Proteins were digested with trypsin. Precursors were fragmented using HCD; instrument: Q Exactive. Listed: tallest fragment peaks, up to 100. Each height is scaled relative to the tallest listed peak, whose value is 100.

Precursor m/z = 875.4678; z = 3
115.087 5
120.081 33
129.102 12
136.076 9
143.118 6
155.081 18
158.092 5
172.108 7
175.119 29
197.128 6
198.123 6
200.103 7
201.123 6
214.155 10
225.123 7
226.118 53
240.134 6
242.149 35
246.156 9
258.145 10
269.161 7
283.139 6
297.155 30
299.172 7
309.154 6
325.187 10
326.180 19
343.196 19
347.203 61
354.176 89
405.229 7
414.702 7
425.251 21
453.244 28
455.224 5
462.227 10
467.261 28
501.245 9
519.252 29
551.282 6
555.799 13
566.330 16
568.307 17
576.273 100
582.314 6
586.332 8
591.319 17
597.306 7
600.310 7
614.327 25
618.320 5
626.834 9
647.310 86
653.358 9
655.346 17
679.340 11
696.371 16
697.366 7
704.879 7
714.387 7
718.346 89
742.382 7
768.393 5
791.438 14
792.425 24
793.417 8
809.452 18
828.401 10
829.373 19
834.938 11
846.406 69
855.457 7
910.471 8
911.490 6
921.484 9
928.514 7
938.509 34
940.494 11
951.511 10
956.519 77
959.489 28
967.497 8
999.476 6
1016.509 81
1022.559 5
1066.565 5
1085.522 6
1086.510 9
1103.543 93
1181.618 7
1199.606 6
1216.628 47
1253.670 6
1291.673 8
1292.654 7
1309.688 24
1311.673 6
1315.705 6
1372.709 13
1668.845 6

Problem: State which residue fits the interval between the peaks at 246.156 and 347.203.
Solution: The peaks are 101.047 apart, matching threonine (T) with residue mass 101.048.

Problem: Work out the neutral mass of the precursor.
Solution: Computed: 2623.382 Da. Method: (m/z − 1.00728) × 3.

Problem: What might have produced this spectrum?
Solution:
#1 QLTPQQLFPGAAGVLSGLQAAGGDTAR (almost certain, 99%)

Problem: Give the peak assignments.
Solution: imm F at 120.081, int. PG at 155.081, y1-NH3 at 158.092, int. QA-CO at 172.108, y1 at 175.119, int. PQ-CO at 198.123, int. QA at 200.103, int. LS at 201.123, a2 at 214.155, b2-NH3 at 225.123, int. PQ at 226.118, int. LSG-H2O at 240.134, b2 at 242.149, y2 at 246.156, int. LSG at 258.145, int. PGAA at 297.155, int. GLQ at 299.172, b3-H2O at 325.187, b3 at 343.196, y3 at 347.203, int. PQQ at 354.176, y9-H2O²⁺ at 414.702, int. PGAAGV at 453.244, int. TPQQ at 455.224, y4 at 462.227, int. PQQL at 467.261, y5-H2O at 501.245, y5 at 519.252, b5-NH3 at 551.282, b5 at 568.307, y6 at 576.273, int. PQQLF at 614.327, y7 at 647.310, b6-NH3 at 679.340, b6 at 696.371, y8 at 718.346, b7-H2O at 791.438, b7-NH3 at 792.425, b7 at 809.452, y9-H2O at 828.401, y9-NH3 at 829.373, y19²⁺ at 834.938, y9 at 846.406, b8-H2O at 938.509, b8 at 956.519, y10 at 959.489, y11-NH3 at 999.476, y11 at 1016.509, y12-H2O at 1085.522, y12-NH3 at 1086.510, y12 at 1103.543, b11 at 1181.618, y13-NH3 at 1199.606, y13 at 1216.628, b13-H2O at 1291.673, b13-NH3 at 1292.654, b13 at 1309.688, y14 at 1315.705, y15 at 1372.709

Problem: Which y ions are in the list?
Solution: y1, y2, y3, y4, y5, y6, y7, y8, y9, y10, y11, y12, y13, y14, y15 and y19.

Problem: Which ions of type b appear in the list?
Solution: b2, b3, b5, b6, b7, b8, b11 and b13.

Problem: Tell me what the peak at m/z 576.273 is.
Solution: The signal at m/z 576.273 is annotated y6: the last 6 residues (GGDTAR), charge 1+.